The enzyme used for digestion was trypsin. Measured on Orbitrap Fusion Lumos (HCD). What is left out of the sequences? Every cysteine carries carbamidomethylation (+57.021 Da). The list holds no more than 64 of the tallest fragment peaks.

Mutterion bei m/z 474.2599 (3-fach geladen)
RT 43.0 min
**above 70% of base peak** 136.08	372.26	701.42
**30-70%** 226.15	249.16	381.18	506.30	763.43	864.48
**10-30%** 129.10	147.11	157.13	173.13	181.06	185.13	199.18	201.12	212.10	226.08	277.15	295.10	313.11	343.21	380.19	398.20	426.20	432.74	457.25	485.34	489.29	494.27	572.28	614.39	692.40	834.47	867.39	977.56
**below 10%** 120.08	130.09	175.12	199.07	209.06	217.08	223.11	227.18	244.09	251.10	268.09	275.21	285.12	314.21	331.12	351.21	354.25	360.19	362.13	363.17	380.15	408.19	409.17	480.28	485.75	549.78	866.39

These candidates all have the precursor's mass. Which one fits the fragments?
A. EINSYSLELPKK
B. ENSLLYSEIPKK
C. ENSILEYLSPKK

Answer: B

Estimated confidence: 99%
Assigned peaks: 372.26 = y3, 701.42 = y6, 136.08 = imm Y, 864.48 = y7, 226.15 = internal PK, 249.16 = internal LY-CO, 432.74 = y7^2, 313.11 = b3-H2O, 173.13 = internal SL-CO, 485.34 = y4, 226.08 = b2-H2O, 129.10 = y1-H2O, 614.39 = y5, 426.20 = b4-H2O, 201.12 = internal SL, 489.29 = y8^2, 977.56 = y8, 199.18 = internal LL-CO, 277.15 = internal LY, 147.11 = y1, 351.21 = y6^2, 217.08 = internal SE, 223.11 = internal YS-CO, 199.07 = internal SE-H2O, 275.21 = y2, 244.09 = b2, 314.21 = internal SLL, 251.10 = internal YS, 354.25 = y3-H2O, 480.28 = y8-H2O^2, 227.18 = internal LL, 380.15 = internal YSE, 130.09 = y1-NH3, 362.13 = internal YSE-H2O, 331.12 = b3